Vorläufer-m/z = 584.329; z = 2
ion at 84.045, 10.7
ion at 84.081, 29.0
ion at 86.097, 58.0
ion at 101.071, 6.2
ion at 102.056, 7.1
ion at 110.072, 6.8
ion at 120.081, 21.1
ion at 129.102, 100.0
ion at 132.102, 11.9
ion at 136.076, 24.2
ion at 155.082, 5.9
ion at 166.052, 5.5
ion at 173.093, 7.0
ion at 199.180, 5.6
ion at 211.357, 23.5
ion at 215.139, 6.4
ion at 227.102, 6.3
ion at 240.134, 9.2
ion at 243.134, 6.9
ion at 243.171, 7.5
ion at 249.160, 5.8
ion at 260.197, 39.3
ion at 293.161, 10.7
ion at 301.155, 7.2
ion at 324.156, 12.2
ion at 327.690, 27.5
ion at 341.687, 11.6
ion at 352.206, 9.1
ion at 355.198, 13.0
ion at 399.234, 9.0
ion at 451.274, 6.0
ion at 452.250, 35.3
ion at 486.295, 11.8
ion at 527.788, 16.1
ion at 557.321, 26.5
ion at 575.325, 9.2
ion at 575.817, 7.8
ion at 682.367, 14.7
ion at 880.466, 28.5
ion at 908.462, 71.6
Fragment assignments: 84.045 -> immonium E-H2O; 84.081 -> immonium K-NH3; 86.097 -> immonium L/I; 102.056 -> immonium E; 132.102 -> y1; 243.171 -> y2-NH3; 260.197 -> y2; 293.161 -> b4²⁺; 324.156 -> int. PPE; 341.687 -> b5²⁺; 355.198 -> int. PEK; 399.234 -> b3; 452.250 -> int. PPEK; 486.295 -> y4; 575.325 -> parent-H2O²⁺; 575.817 -> parent-NH3²⁺; 682.367 -> b5; 880.466 -> a7; 908.462 -> b7
Matches:
- RELWPPEKL	near certain, 98%
Calculated mass: 1166.6448 Da
Bonds covered: 5 of 8
Protein match: Protein PET100 homolog, mitochondrial (PET100, P0DJ07)
Precursor neutral mass: 1166.643 Da
Residues whose order the peaks leave open: R1-L3, P6-E7

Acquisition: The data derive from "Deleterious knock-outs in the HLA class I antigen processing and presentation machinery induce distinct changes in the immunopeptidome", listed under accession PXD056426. Sample: Homo sapiens. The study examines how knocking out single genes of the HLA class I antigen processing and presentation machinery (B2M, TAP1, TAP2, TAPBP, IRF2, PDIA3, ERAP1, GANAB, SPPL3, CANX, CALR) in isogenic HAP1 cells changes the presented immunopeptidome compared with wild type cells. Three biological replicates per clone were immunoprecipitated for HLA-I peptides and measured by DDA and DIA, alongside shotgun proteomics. Conditions of this sample: strain: HAP1; material: cultured cells; extract: HLA class I immunopeptides (W6/32 immunoprecipitation). The analysis was done without digesting the sample with a protease. Note that the data were acquired on Q Exactive HF with HCD fragmentation.